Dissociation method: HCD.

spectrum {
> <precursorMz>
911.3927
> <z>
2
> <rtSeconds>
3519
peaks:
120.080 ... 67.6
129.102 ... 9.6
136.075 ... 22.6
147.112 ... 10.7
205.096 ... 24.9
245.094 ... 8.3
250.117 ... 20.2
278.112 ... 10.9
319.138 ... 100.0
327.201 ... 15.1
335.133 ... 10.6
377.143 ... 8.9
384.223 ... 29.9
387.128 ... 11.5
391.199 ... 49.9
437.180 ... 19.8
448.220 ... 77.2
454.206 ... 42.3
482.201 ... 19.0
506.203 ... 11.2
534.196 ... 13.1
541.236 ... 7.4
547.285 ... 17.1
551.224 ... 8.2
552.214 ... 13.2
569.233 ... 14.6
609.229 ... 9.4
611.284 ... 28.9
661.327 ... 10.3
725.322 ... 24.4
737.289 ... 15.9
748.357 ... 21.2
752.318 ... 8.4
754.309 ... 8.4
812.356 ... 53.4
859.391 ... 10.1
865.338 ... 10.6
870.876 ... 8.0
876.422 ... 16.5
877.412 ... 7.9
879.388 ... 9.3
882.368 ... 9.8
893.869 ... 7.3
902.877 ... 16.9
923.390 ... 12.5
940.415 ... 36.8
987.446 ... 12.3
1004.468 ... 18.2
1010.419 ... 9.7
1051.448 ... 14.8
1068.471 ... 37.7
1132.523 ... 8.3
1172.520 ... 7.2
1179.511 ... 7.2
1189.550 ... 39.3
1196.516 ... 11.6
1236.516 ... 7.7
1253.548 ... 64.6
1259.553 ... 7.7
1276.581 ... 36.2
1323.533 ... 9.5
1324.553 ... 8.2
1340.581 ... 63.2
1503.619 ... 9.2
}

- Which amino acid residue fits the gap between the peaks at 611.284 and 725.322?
  Spacing 114.038 -> asparagine (N), residue mass 114.043.

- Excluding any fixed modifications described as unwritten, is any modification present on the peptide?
  Yes. The peptide carries the following: oxidation on M15.

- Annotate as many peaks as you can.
  147.112 y1, 391.199 y3, 448.220 y4, 611.284 y5, 725.322 y6, 812.356 y7, 940.415 y8, 1068.471 y9, 1253.548 y11, 1340.581 y12, 752.318 y13++, 205.096 b2, 319.138 b3, 482.201 b4, 569.233 b5, 754.309 b7, 882.368 b8, 1010.419 b9, 129.102 y1-H2O, 327.201 y3-CH4SO, 384.223 y4-CH4SO, 547.285 y5-CH4SO, 661.327 y6-CH4SO, 748.357 y7-CH4SO, 923.390 y8-NH3, 1004.468 y9-CH4SO, 1051.448 y9-NH3, 1179.511 y10-NH3, 1189.550 y11-CH4SO, 1236.516 y11-NH3, 1276.581 y12-CH4SO, 551.224 b5-H2O, 609.229 b6-NH3, 737.289 b7-NH3, 865.338 b8-NH3, 454.206 a4, 541.236 a5, 879.388 parent-CH4SO++, 902.877 parent-NH3++, 245.094 internal PM(+15.99), 250.117 internal NY-CO, 278.112 internal NY, 335.133 internal GNY, 120.080 imm(F), 136.075 imm(Y)

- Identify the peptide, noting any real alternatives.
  {"FGNYSGQQQSNYGPM(+15.99)K": 0.99}